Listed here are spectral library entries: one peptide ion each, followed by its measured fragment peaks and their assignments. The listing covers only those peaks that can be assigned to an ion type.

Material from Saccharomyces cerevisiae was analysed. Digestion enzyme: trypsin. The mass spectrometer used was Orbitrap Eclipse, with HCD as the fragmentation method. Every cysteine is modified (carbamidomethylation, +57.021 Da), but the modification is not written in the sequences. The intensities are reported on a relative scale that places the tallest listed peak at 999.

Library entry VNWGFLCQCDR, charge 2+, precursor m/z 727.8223
* 159.092[401] immonium W
* 175.120[225] y1
* 186.124[41] a2
* 197.093[76] b2-NH3
* 205.098[23] internal GF
* 214.120[220] b2
* 244.109[102] internal WG
* 273.136[82] internal NW-CO
* 290.148[26] y2
* 301.131[72] internal NW
* 358.152[59] internal NWG
* 383.172[35] b3-NH3
* 391.178[87] internal WGF
* 400.199[23] b3
* 440.194[93] b4-NH3
* 450.178[79] y3
* 457.221[33] b4
* 499.715[35] y7(2+)
* 504.259[22] internal WGFL
* 505.220[27] internal NWGF
* 578.237[160] y4
* 587.264[22] b5-NH3
* 612.753[63] y9-NH3(2+)
* 621.265[77] y9(2+)
* 719.307[36] p-NH3(2+)
* 721.241[56] y5-NH3
* 738.267[542] y5
* 851.351[582] y6
* 998.419[420] y7
* 1055.441[999] y8
* 1241.522[374] y9
* 1355.564[38] y10
Est. probability: 99%

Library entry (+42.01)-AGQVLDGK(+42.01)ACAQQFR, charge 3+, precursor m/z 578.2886
* 158.093[29] y1-NH3
* 171.077[90] b2
* 175.120[162] y1
* 185.165[102] internal VL-CO
* 186.088[630] internal GQ
* 201.124[32] internal LD-CO
* 204.081[26] internal AC-CO
* 213.161[55] internal VL
* 228.135[88] internal QV
* 229.119[42] internal LD
* 232.076[39] internal AC
* 242.151[44] internal K(+42.01)A
* 257.125[23] internal QQ
* 271.141[20] a3
* 281.126[39] b3-H2O
* 285.157[115] internal GQV
* 286.141[33] internal LDG
* 299.136[401] b3
* 299.173[54] internal GK(+42.01)A
* 305.162[22] y2-NH3
* 322.189[142] y2
* 328.188[26] internal VLD
* 343.162[230] internal DGK(+42.01)
* 370.210[59] a4
* 380.195[30] b4-H2O
* 381.178[22] b4-NH3
* 398.205[280] b4
* 405.191[43] y6(2+)
* 414.200[87] internal DGK(+42.01)A
* 433.220[29] y3-NH3
* 450.247[217] y3
* 456.247[88] internal QVLD
* 511.289[50] b5
* 525.763[28] y8(2+)
* 554.271[26] y9(2+)
* 560.296[31] y4-H2O
* 561.281[52] y4-NH3
* 632.317[34] y5-NH3
* 649.343[484] y5
* 659.323[22] y11-H2O(2+)
* 668.329[37] y11(2+)
* 792.348[69] y6-NH3
* 809.374[821] y6
* 863.385[56] y7-NH3
* 880.411[999] y7
* 1050.517[60] y8
* 1107.538[177] y9
* 1204.557[27] y10-H2O
* 1222.566[242] y10
* 1335.653[31] y11
Est. probability: 99%

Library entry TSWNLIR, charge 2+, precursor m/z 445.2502
* 158.093[90] y1-NH3
* 159.092[662] immonium W
* 161.093[459] a2
* 175.120[419] y1
* 189.088[159] b2
* 271.177[87] y2-NH3
* 288.204[148] y2
* 342.696[209] y5-NH3(2+)
* 401.288[267] y3
* 498.305[106] y4-NH3
* 515.331[962] y4
* 684.386[102] y5-NH3
* 701.411[999] y5
* 770.433[82] y6-H2O
* 788.442[333] y6
Est. probability: 99%

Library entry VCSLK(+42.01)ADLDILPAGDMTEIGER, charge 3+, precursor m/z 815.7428
* 175.120[222] y1
* 304.163[144] y2
* 474.269[77] y4
* 588.274[274] y11(2+)
* 630.331[184] b5
* 835.400[173] y7
* 950.430[88] y8
* 1007.446[206] y9
* 1044.507[233] b9
* 1078.485[216] y10
* 1175.540[999] y11
Est. probability: 95%
Alternative assignments: (+42.01)-VCSLKADLDILPAGDMTEIGER (5%)

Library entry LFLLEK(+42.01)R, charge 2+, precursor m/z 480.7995
* 120.081[367] immonium F
* 126.091[156] immonium K(ac)-NH3
* 175.119[103] y1
* 233.166[696] a2
* 261.160[334] b2
* 328.199[37] y2-NH3
* 345.225[168] y2
* 374.244[47] b3
* 474.268[270] y3
* 587.352[596] y4
* 700.436[999] y5
* 847.504[259] y6
Est. probability: 99%